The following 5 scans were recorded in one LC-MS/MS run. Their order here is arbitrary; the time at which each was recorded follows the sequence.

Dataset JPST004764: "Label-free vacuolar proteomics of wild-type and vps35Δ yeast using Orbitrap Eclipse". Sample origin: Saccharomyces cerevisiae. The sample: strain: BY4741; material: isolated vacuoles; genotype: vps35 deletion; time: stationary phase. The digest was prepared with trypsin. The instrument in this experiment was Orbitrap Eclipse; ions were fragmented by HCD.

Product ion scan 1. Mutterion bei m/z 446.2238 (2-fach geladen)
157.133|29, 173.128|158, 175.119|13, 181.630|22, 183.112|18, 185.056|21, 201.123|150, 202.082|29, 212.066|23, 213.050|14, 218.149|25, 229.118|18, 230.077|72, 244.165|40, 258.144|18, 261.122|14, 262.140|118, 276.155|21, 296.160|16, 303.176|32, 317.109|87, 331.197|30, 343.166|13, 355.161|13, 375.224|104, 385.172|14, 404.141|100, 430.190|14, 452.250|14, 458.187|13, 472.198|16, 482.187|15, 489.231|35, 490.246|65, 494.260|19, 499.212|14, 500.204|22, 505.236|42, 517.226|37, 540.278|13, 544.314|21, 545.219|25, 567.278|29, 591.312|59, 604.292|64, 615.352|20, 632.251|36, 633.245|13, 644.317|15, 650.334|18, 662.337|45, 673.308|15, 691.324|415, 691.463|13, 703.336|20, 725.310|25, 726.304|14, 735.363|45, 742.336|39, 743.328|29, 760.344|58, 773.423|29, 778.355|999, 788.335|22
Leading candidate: ISSNDLDK
Reliability: very strong
Alternatives: -
Fragment ions: y2 at 262.140, y3 at 375.224, y4 at 490.246, y5 at 604.292, y6 at 691.324, y7 at 778.355, b2 at 201.123, b5 at 517.226, y6-H2O at 673.308, y7-H2O at 760.344, b2-H2O at 183.112, b4-NH3 at 385.172, b5-H2O at 499.212, a2 at 173.128, a5 at 489.231, int. SN at 202.082, int. DL at 229.118, int. ND at 230.077, int. SND at 317.109, int. SSND at 404.141, int. SNDL at 430.190, int. NDLD at 458.187
RT: 10.7 min

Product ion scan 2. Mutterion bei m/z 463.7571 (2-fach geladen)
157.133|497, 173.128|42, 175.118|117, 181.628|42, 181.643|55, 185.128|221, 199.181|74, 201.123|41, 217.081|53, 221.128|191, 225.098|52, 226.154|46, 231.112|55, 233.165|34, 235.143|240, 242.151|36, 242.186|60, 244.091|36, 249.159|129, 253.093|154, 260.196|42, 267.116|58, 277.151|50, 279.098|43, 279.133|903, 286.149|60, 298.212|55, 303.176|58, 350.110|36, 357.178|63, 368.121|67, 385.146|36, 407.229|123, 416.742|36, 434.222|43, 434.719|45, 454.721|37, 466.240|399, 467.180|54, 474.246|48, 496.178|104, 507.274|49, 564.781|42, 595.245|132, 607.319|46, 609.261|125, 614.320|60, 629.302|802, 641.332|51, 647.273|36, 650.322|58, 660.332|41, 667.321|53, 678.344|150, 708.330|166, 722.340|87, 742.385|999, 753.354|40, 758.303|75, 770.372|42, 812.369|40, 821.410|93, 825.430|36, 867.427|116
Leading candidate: ALLYYQR
Reliability: very strong
Alternatives: -
Fragment ions: y1 at 175.118, y2 at 303.176, y3 at 466.240, y4 at 629.302, y5 at 742.385, b2 at 185.128, b3 at 298.212, y2-NH3 at 286.149, a2 at 157.133, int. LY-CO at 249.159, int. LY at 277.151
RT: 26.5 min

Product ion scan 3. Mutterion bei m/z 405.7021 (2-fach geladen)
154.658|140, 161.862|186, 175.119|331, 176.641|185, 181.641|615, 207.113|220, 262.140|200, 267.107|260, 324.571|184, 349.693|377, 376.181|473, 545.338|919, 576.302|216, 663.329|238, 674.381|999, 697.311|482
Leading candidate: FSTVGGDK
Reliability: very strong
Alternatives: -
Fragment ions: y2 at 262.140, y4 at 376.181, y6 at 576.302, y7 at 663.329, a2 at 207.113
RT: 8.8 min

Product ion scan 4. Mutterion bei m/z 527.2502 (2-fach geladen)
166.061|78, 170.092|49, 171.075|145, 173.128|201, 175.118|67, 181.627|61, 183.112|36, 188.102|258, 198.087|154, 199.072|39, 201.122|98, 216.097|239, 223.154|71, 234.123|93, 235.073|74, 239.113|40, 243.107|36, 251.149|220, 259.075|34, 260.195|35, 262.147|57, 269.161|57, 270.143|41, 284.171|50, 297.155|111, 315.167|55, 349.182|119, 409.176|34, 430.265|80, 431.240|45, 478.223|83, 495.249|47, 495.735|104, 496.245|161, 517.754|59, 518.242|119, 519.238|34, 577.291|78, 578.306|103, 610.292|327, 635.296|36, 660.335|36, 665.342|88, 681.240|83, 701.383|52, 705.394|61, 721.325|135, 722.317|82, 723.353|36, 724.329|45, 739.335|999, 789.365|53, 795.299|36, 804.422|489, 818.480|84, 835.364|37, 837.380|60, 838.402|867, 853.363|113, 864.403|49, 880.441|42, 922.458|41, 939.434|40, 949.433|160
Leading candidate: NTVENFSSR
Reliability: very strong
Alternatives: -
Fragment ions: y1 at 175.118, y2 at 262.147, y3 at 349.182, y4 at 496.245, y5 at 610.292, y6 at 739.335, y7 at 838.402, b2 at 216.097, b3 at 315.167, y6-H2O at 721.325, b2-H2O at 198.087, b2-NH3 at 199.072, b3-H2O at 297.155, a2 at 188.102, p-H2O++ at 518.242, int. TV-CO at 173.128, int. TV-H2O at 183.112, int. TV at 201.122
RT: 13.5 min

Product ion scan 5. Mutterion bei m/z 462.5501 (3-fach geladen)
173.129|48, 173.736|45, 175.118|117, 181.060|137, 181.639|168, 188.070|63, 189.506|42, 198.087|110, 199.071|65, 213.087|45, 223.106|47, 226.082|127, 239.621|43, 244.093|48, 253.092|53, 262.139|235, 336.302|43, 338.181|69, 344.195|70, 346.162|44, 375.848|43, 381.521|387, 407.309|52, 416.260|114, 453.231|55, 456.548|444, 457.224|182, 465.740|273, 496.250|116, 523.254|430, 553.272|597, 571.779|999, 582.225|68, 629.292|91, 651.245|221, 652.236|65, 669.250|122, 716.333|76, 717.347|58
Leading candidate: QDPDQDRDLQR
Reliability: very strong
Alternatives: -
Fragment ions: y1 at 175.118, y3 at 416.260, y5++ at 344.195, y7++ at 465.740, y8++ at 523.254, y9++ at 571.779, y9+++ at 381.521, y10++ at 629.292, b2 at 244.093, y7-NH3++ at 457.224, b2-H2O at 226.082, p-H2O+++ at 456.548, int. DP at 213.087
RT: 9.0 min